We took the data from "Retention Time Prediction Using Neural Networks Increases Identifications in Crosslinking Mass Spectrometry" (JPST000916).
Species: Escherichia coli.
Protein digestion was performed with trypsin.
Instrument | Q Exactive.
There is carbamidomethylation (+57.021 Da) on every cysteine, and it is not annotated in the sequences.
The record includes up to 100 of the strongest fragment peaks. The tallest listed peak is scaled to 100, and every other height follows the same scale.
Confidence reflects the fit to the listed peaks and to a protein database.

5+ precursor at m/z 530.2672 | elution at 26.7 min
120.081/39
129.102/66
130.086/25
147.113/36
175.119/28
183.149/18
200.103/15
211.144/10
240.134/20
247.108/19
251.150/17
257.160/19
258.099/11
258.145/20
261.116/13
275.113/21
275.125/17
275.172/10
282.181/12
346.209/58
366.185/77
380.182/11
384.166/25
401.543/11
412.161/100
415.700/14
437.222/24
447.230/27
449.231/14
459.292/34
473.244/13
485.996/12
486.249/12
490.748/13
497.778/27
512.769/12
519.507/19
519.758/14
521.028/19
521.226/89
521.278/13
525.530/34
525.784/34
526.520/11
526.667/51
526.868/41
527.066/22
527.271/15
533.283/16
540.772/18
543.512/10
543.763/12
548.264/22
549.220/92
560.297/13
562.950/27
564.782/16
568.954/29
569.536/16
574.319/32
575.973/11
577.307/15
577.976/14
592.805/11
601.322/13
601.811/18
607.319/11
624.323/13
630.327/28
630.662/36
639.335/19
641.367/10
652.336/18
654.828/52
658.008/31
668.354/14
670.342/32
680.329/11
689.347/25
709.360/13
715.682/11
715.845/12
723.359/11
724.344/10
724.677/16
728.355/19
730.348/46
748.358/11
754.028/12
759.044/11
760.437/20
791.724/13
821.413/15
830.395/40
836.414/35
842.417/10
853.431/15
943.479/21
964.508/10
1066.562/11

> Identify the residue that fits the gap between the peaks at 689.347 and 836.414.
The separation is 147.067, consistent with phenylalanine (F) at residue mass 147.068.

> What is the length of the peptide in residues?
It contains 22 residues.

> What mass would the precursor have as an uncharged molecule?
Result 2646.300 Da; calc: (m/z − 1.00728) × 5.

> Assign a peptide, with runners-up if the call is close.
(pyro)-QYHHPLAIHLDHHTKFDDIAQK, probability 0.99

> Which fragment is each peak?
b3 412.161, b4 549.220, a4 521.226, y1-H2O 129.102, y3 346.209, b11++ 654.828, p-H2O^5 526.667, b18+++ 730.348, p-NH3^5 526.868, b7 830.395, immonium F 120.081, y16+++ 13C 630.662, y1 147.113, y7 836.414, y4 459.292, y5 574.319, y11++ 670.342, y14+++ 568.954, y16+++ 630.327, y11+++ 447.230, y6 689.347, y1-NH3 130.086, a3 384.166, p-NH3^5 13C 527.066, b4++ 275.113, b8 943.479, y2-NH3 258.145, a2 247.108, y2-H2O 257.160, b9++ 540.772, y10++ 601.811, internal-PL-CO 183.149, internal-HH 275.125, internal-IH 251.150, y9++ 533.283, p-NH3^5 13C2 527.271, internal-AQ 200.103, b7++ 415.700, b20+++ 791.724, internal-PLA 282.181, b12++ 723.359, y10-H2O++ 592.805, b6++ 380.182, y10+++ 401.543, internal-PL 211.144, y8 964.508, y2 275.172, b14++ 842.417

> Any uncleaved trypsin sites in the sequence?
1 found, after K15.

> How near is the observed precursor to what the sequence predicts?
Since the calculated m/z is 530.2691, the error works out to -3.6 ppm.

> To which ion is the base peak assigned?
That's b3 at m/z 412.161, in other words the first 3 residues (QYH), charge 1+.